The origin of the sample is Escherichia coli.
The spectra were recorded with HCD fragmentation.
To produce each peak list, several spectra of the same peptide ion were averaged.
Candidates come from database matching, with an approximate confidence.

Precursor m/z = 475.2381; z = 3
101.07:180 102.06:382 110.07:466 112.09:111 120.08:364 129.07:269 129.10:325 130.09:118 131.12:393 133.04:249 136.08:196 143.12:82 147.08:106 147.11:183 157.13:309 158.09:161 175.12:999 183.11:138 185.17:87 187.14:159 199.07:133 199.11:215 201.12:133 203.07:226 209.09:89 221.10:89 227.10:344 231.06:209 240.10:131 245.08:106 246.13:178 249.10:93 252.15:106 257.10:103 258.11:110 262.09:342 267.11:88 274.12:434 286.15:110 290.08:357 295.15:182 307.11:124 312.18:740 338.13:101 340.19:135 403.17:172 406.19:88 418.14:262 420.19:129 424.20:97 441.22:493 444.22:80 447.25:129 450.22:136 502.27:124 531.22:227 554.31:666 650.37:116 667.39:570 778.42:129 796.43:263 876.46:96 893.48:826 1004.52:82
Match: LC(cam)EQPELLEHR (99%)
PTMs: carbamidomethylation on C2
Calculated monoisotopic mass: 1422.6925 Da
Share of listed intensity explained: 69%
Backbone bonds with an ion: 9 of 10
Protein match: Gamma-glutamyl-gamma-aminobutyrate hydrolase PuuD (puuD, P76038)
Location: 132-142
Species: Escherichia coli
Residues the ladder does not order: L1-C2
Explained peaks: 175.12: y1; 312.18: y2; 441.22: y3; 554.31: y4; 667.39: y5; 796.43: y6; 893.48: y7; 447.25: y7(2+); 274.12: b2; 403.17: b3; 531.22: b4; 158.09: y1-NH3; 295.15: y2-NH3; 424.20: y3-NH3; 650.37: y5-NH3; 778.42: y6-H2O; 876.46: y7-NH3; 1004.52: y8-NH3; 502.27: y8-H2O(2+); 246.13: a2; 199.11: internal PE-CO; 209.09: internal PE-H2O; 227.10: internal PE; 240.10: internal EQ-H2O; 249.10: internal EH-H2O; 258.11: internal EQ; 262.09: internal C(cam)E-CO; 267.11: internal EH; 290.08: internal C(cam)E; 340.19: internal PEL; 418.14: internal C(cam)EQ; 101.07: imm. Q; 102.06: imm. E; 110.07: imm. H; 112.09: imm. R-NH3; 133.04: imm. C(cam)